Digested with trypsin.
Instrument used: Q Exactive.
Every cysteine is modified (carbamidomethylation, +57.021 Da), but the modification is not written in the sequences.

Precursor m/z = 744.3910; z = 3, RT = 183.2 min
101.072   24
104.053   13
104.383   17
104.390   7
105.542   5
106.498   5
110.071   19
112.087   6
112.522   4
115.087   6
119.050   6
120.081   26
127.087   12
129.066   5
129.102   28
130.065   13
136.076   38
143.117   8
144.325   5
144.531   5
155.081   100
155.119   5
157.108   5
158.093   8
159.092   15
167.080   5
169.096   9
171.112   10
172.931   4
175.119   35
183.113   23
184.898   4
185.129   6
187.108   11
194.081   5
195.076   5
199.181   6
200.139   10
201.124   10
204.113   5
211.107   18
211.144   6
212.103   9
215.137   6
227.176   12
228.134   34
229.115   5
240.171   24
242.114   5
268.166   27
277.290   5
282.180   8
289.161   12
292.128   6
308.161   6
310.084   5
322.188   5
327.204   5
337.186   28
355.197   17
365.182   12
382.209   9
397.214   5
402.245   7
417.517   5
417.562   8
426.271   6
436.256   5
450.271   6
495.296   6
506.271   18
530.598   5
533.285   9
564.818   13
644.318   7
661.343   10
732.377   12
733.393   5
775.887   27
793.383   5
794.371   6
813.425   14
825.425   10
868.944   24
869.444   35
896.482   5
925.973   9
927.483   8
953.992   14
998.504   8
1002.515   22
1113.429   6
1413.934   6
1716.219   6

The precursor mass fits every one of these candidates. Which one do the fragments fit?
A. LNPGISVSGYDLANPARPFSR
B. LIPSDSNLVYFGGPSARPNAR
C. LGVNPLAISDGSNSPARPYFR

Answer: A
How many b and y ions does each candidate match? 12 for A, 2 for B and 4 for C.

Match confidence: 99%
Marked peaks: 112.087: imm(R-NH3); 120.081: imm(F); 136.076: imm(Y); 157.108: y1-H2O; 158.093: y1-NH3; 175.119: y1; 200.139: a2; 211.107: b2-NH3; 228.134: b2; 268.166: int PGI; 308.161: b3-NH3; 355.197: int PGIS; 365.182: b4-NH3; 382.209: b4; 495.296: b5; 506.271: y4; 564.818: y10^2; 732.377: y13^2; 775.887: y14^2; 813.425: y7-NH3; 825.425: y15^2; 868.944: y16^2; 869.444: y16^2 M+1; 927.483: y8-NH3; 953.992: y18^2; 998.504: y9-NH3; 1002.515: y19^2